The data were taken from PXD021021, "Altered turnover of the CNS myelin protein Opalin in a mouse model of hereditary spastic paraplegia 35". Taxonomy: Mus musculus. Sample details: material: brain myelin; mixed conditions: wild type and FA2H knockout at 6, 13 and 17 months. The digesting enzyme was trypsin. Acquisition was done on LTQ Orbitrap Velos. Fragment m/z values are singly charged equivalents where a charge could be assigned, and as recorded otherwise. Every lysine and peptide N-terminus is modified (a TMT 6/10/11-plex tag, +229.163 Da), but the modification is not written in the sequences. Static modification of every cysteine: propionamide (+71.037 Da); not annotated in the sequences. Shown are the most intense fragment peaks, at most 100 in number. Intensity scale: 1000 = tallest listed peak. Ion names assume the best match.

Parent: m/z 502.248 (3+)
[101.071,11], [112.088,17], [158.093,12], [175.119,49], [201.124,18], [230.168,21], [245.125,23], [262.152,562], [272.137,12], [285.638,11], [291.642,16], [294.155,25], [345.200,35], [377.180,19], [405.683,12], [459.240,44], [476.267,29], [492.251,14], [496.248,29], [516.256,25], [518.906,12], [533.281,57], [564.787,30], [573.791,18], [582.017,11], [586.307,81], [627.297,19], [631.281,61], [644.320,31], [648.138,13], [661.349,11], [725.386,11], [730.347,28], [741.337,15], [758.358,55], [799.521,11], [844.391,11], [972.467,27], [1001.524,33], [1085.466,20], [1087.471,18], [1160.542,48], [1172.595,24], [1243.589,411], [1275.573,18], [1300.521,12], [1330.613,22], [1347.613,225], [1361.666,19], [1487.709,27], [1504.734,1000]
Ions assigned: 175.119 is y1, 262.152 is y2, 377.180 is y3, 533.281 is y4, 1160.542 is y10, 345.200 is b1, 459.240 is b2, 644.320 is b4, 758.358 is b5, 972.467 is b7, 564.787 is b8^2+, 1243.589 is b9, 1330.613 is b10, 158.093 is y1-17, 245.125 is y2-17, 516.256 is y4-17, 631.281 is y5-17, 730.347 is y6-17, 844.391 is y7-17, 627.297 is b4-17, 741.337 is b5-17, 496.248 is precursor-18^3+, 1504.734 is precursor, 272.137 is DR internal, 101.071 is imm(Q), 112.088 is imm(R-17), 230.168 is cleaved tag
Possible sequences:
1) DNQGNVDRDSR - 99%
Share of listed intensity explained: 80%; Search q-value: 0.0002; Protein: Dedicator of cytokinesis protein 10 (Dock10, Q8BZN6); Location: 567-577; Species: Mus musculus; Order not fixed by the main ion series: Q3-G4, V6-D7